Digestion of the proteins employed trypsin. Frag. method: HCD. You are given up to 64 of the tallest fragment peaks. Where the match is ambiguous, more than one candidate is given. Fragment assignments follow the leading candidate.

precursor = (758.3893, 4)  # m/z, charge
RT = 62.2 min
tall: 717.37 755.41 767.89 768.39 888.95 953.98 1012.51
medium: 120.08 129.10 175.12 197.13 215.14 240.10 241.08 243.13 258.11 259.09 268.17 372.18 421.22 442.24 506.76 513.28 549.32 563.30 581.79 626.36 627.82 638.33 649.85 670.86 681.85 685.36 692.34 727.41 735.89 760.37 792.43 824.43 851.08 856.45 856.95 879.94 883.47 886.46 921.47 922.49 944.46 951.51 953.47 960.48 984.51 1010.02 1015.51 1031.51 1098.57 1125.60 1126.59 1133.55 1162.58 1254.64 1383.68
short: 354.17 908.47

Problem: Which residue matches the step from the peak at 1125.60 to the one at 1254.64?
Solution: Measured gap 129.04 versus residue mass 129.04: a match to glutamate (E).

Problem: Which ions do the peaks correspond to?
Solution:
120.08,immonium F
175.12,y1
197.13,int. LT-H2O
215.14,int. LT
240.10,int. EQ-H2O
241.08,int. EE-H2O
243.13,int. LE
258.11,int. EQ
259.09,int. EE
354.17,int. ELE-H2O
372.18,int. ELE
421.22,y3
442.24,b7²⁺
506.76,b8²⁺
513.28,b4
549.32,y4
563.30,b9²⁺
581.79,y9²⁺
626.36,b5
627.82,b10²⁺
638.33,y10²⁺
649.85,y11-CH4SO²⁺
681.85,y11²⁺
685.36,y12-CH4SO²⁺
692.34,b11²⁺
717.37,y12²⁺
727.41,a6
735.89,y13-CH4SO²⁺
755.41,b6
767.89,y13²⁺
768.39,y13²⁺ isotope
792.43,y14-CH4SO²⁺
824.43,y14²⁺
856.95,y15-CH4SO²⁺
883.47,b7
886.46,y7
888.95,y15²⁺
921.47,y16-CH4SO²⁺
944.46,y16-H2O²⁺
951.51,y8-CH4SO
953.47,y16²⁺
953.98,y16²⁺ isotope
984.51,a8
1010.02,y17²⁺
1012.51,b8
1015.51,y8
1098.57,y9-CH4SO
1125.60,b9
1162.58,y9
1254.64,b10
1383.68,b11

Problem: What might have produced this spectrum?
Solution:
1. VREQLEQELEELTASLFEEAHKM[+15.9949]VR, almost certain

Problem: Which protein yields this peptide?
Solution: Guanine nucleotide exchange factor for Rab-3A (RAB3IL1, Q8TBN0), residues 103 to 127.

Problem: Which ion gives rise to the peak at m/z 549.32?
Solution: m/z: 549.32 | Ion: y4 | Description: the last 4 residues (KMVR), charge 1+

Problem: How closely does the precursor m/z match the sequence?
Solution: From the calculated m/z, 758.3855, an error of +5.0 ppm follows.